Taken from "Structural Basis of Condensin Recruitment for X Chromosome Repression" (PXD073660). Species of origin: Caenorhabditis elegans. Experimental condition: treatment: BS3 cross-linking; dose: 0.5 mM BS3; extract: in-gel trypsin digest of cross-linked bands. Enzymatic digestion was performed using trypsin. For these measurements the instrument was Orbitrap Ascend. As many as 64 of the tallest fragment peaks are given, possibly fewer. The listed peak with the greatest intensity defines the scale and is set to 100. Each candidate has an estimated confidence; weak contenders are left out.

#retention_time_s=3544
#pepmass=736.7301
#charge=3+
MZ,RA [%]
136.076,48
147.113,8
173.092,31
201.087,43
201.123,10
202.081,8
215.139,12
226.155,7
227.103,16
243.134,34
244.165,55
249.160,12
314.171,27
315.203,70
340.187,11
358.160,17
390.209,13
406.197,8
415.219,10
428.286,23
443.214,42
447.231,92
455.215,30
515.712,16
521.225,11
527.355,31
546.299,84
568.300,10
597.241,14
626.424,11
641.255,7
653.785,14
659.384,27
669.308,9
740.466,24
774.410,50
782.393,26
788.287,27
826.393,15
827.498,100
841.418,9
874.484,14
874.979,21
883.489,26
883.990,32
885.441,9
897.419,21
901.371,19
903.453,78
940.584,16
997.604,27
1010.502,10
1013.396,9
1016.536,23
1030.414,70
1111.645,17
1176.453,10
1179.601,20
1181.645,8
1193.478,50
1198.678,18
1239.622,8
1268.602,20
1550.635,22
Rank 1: AEIEPEIDLSNGLSNVVIAPK 0.99
PTMs: none | Chemical formula: C97H162N24O34 | Monoisotopic mass: 2207.1685 Da | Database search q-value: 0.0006 | Residues the ladder does not order: A1-E2, P5-E6
Explained peaks:
147.113 y1
173.092 a2
201.087 b2
201.123 int. LS
202.081 int. SN
215.139 int. EI-CO
226.155 y2-H2O
227.103 int. EP
243.134 int. EI
244.165 y2
314.171 b3
315.203 y3
340.187 int. IEP
358.160 int. EID
415.219 a4
428.286 y4
443.214 b4
455.215 int. PEID
527.355 y5
568.300 int. PEIDL
626.424 y6
669.308 b6
740.466 y7
782.393 b7
827.498 y8
874.484 y17-H2O++
874.979 y17-NH3++
883.489 y17++
883.990 y17++ 13C
897.419 b8
940.584 y9
997.604 y10
1010.502 b9
1111.645 y11
1181.645 y12-NH3
1198.678 y12
1268.602 b12
Probably mixed in: NPNEEGM(+15.99)LEYIEDIVGTNR (3+), giving y3 390.209, y4 447.231, y5 546.299, b6 641.255, y6 659.384, y7 774.410, b7 788.287, b8 901.371, y8 903.453, y9 1016.536, b9 1030.414, y10 1179.601, b10 1193.478, b13 1550.635